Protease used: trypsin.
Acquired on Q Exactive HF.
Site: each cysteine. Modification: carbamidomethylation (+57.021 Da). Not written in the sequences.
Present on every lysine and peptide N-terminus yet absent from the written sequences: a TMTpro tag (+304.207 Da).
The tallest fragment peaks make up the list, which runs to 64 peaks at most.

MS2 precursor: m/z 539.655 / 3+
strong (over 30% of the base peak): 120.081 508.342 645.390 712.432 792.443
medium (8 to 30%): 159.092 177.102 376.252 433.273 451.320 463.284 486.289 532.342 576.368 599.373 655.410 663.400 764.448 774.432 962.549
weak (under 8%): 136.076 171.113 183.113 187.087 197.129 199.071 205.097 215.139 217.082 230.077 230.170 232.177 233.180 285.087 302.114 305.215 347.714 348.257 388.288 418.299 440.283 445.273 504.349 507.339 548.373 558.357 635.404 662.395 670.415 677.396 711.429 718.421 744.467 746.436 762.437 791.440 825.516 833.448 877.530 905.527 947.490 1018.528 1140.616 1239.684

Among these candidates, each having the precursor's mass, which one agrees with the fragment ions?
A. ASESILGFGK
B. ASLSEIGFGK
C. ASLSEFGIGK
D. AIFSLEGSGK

Option B: ASLSEIGFGK. Matched b and y ions per candidate: 10 for A, 12 for B, 8 for C and 3 for D.

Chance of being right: 0.99
Peak labels:
120.081 immonium F
171.113 internal IG
177.102 internal GF-CO
199.071 internal SE-H2O
205.097 internal GF
217.082 internal SE
305.215 whole tag
348.257 a1
376.252 b1
445.273 b2-H2O
451.320 y1
463.284 b2
508.342 y2
548.373 a3
558.357 b3-H2O
576.368 b3
635.404 a4
645.390 b4-H2O
655.410 y3
663.400 b4
712.432 y4
764.448 a5
774.432 b5-H2O
792.443 b5
825.516 y5
877.530 a6
905.527 b6
962.549 b7